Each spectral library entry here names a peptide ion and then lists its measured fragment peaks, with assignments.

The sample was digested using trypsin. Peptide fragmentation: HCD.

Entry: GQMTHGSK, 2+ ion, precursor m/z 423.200
x:110.072 h:5728 assignment:immonium H
x:110.081 h:571
x:129.066 h:1536
x:129.103 h:10000 assignment:y1-H2O
x:130.087 h:2181 assignment:y1-NH3
x:141.067 h:987
x:147.113 h:3716 assignment:y1
x:152.036 h:983
x:158.094 h:620 assignment:a2
x:169.062 h:3420 assignment:b2-NH3
x:175.120 h:1885
x:186.088 h:4133 assignment:b2
x:195.089 h:1119 assignment:int(HG)
x:211.120 h:938 assignment:int(TH-CO)
x:226.462 h:772
x:228.146 h:653
x:239.116 h:742 assignment:int(TH)
x:249.100 h:562
x:267.109 h:1172
x:275.127 h:570
x:275.210 h:903
x:276.173 h:1495
x:291.168 h:2417 assignment:y3
x:330.227 h:1122
x:341.194 h:604
x:370.154 h:593 assignment:int(MTH)
x:377.170 h:585
x:386.177 h:2096 assignment:y7-NH3^2
x:390.670 h:896
x:391.166 h:846
x:396.274 h:4297
x:399.679 h:1019
x:406.183 h:650
x:410.212 h:558 assignment:y4-H2O
x:425.205 h:720
x:425.274 h:2445
x:428.227 h:2123 assignment:y4
x:529.277 h:2114 assignment:y5
x:584.298 h:1032
x:660.315 h:3982 assignment:y6
Posterior probability: 0.99